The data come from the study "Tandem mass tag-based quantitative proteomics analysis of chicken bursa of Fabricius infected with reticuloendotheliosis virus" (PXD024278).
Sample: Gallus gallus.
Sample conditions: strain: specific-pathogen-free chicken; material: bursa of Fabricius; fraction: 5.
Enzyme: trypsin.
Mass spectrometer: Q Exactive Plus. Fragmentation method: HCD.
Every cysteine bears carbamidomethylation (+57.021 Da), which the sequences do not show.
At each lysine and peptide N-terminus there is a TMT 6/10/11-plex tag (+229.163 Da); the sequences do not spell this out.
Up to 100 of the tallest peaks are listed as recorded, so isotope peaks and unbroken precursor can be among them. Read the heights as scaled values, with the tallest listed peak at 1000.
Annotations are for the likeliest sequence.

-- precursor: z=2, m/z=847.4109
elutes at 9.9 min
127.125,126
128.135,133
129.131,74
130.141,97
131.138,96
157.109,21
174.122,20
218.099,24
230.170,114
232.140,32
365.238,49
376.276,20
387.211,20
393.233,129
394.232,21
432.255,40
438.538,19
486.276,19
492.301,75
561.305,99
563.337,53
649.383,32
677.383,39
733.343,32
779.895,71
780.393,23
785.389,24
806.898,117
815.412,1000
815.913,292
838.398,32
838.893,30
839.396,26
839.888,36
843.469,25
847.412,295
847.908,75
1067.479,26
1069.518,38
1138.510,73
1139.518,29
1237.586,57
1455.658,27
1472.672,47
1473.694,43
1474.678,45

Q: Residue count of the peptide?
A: The peptide has 13 residues.

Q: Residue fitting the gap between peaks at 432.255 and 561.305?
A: The peaks are 129.050 apart, matching glutamate (E) with residue mass 129.043.

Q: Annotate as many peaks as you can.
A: y2 (232.140) | y4 (432.255) | y5 (561.305) | y7 (733.343) | b1 (393.233) | b2 (492.301) | b3 (563.337) | b4 (677.383) | y1-H2O (157.109) | y10-CH4SO (1067.479) | y12-CH4SO (1237.586) | b8-CH4SO (1069.518) | a1 (365.238) | a4 (649.383) | p-CH4SO++ (815.412) | p-H2O++ (838.398) | p++ (847.412) | tag ion (230.170) | reporter (127.125) | reporter (128.135) | reporter (129.131) | reporter (130.141) | reporter (131.138) | p-CH4SO++ isotope (815.913) | p-H2O++ isotope (838.893) | p-H2O++ 2nd isotope (839.396) | p++ isotope (847.908)

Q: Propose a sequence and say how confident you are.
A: YVANM[Oxidation]HGDETVGR, probability 99%

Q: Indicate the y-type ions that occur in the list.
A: y2, y4, y5 and y7.

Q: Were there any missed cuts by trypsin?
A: Zero.